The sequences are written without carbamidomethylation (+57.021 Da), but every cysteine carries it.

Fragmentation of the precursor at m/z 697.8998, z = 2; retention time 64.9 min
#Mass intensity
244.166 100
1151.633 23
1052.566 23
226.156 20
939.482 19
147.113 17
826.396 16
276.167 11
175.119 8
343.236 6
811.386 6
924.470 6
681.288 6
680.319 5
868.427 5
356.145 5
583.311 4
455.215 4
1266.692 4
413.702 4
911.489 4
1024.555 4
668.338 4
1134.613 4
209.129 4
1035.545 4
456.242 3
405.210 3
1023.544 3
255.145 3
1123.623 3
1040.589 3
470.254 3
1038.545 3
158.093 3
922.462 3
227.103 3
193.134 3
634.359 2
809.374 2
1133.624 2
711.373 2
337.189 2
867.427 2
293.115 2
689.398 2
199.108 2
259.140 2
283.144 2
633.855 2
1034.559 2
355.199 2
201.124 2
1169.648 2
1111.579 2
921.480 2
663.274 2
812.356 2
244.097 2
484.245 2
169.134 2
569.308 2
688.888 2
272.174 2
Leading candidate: KPEEVQDILVPK, confident
Precursor mass error: +2.4 ppm | Intensity explained: 73% | Cleavages seen: 11 of 11 | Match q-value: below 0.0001 | Measured neutral mass: 1393.785 Da | Stretches of unproven order: none
Peak identities:
m/z 147.113: y1
m/z 244.166: y2
m/z 343.236: y3
m/z 1169.648: y10
m/z 1266.692: y11
m/z 633.855: y11^2+
m/z 226.156: b2
m/z 355.199: b3
m/z 484.245: b4
m/z 583.311: b5
m/z 711.373: b6
m/z 826.396: b7
m/z 413.702: b7^2+
m/z 939.482: b8
m/z 1052.566: b9
m/z 1151.633: b10
m/z 209.129: b2-NH3
m/z 337.189: b3-H2O
m/z 809.374: b7-NH3
m/z 921.480: b8-H2O
m/z 922.462: b8-NH3
m/z 1034.559: b9-H2O
m/z 1035.545: b9-NH3
m/z 1133.624: b10-H2O
m/z 1134.613: b10-NH3
m/z 911.489: a8
m/z 688.888: p-H2O^2+
m/z 199.108: internal PE-CO
m/z 227.103: internal PE
m/z 356.145: internal PEE
m/z 455.215: internal PEEV
m/z 634.359: y11^2+ isotope

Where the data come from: This sample is of Bombyx mori origin. Sample details: material: whole animal; time: pupa, day 3 post-pupation; stage: pupa. The proteins had been digested by trypsin. Instrument and fragmentation method: Orbitrap Exploris 480, HCD.